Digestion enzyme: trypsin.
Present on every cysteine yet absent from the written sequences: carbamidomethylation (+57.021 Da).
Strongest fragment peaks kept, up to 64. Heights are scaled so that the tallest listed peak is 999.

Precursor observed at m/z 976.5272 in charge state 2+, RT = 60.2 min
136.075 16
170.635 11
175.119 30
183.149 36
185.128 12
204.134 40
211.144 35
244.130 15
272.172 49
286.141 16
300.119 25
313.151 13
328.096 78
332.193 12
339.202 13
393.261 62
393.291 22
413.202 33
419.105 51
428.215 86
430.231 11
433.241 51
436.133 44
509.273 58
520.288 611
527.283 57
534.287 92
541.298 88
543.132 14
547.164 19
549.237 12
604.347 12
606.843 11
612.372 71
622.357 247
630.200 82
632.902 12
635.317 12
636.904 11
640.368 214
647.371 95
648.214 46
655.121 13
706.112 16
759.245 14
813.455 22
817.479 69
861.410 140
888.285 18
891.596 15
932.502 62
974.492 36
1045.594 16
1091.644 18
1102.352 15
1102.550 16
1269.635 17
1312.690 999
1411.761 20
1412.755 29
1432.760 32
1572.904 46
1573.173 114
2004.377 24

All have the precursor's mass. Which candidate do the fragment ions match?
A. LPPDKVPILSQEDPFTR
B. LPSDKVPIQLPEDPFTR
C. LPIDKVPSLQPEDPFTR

Choose B, LPSDKVPIQLPEDPFTR. Matching b and y ions: 5 for A, 14 for B and 8 for C.

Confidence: secure, 99%
Annotated peaks:
175.119,y1
183.149,a2
211.144,b2
244.130,int. DK
300.119,int. PSD
339.202,int. PIQ
413.202,b4
428.215,int. PSDK
430.231,int. SDKV
520.288,y4
527.283,int. PSDKV
541.298,b5
612.372,a6
622.357,b6-18
635.317,y5
640.368,b6
861.410,y7
974.492,y8
1091.644,b10
1102.550,y9
1312.690,y11
1411.761,y12
1412.755,y12 M+1
1432.760,b13